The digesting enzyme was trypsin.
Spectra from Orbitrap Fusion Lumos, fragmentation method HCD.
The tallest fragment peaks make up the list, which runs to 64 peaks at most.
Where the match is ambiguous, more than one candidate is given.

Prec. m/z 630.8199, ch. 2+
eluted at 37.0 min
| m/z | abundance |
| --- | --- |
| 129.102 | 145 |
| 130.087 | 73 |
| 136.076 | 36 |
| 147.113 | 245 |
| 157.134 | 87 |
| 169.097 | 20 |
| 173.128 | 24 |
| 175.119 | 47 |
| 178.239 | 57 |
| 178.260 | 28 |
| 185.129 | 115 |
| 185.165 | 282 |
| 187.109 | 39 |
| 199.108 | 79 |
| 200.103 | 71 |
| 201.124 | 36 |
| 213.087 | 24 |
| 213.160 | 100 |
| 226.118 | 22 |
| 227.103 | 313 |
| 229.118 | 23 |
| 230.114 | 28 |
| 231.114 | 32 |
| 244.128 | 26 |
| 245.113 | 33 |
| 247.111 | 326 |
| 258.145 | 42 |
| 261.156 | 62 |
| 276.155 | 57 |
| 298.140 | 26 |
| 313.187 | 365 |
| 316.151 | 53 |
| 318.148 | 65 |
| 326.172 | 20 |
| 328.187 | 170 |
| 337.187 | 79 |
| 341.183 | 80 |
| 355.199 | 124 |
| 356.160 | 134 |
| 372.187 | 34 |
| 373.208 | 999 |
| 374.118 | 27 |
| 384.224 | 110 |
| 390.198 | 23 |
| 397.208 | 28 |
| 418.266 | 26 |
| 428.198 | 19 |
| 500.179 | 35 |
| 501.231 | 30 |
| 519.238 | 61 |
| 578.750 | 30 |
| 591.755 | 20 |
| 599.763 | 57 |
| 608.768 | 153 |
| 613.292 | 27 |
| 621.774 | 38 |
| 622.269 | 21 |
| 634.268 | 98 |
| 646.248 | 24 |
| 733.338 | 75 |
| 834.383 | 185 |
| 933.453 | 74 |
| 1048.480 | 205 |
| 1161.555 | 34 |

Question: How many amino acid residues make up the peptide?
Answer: The peptide is 11 residues long.

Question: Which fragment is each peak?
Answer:
147.113 → y1
261.156 → y2
390.198 → y3
519.238 → y4
634.268 → y5
733.338 → y6
834.383 → y7
933.453 → y8
1048.480 → y9
1161.555 → y10
213.160 → b2
328.187 → b3
129.102 → y1-H2O
130.087 → y1-NH3
244.128 → y2-NH3
372.187 → y3-H2O
501.231 → y4-H2O
185.165 → a2
298.140 → DVT-H2O internal
316.151 → DVT internal
374.118 → DEE internal

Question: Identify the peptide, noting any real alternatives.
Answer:
- VLDVTVDEENK (secure)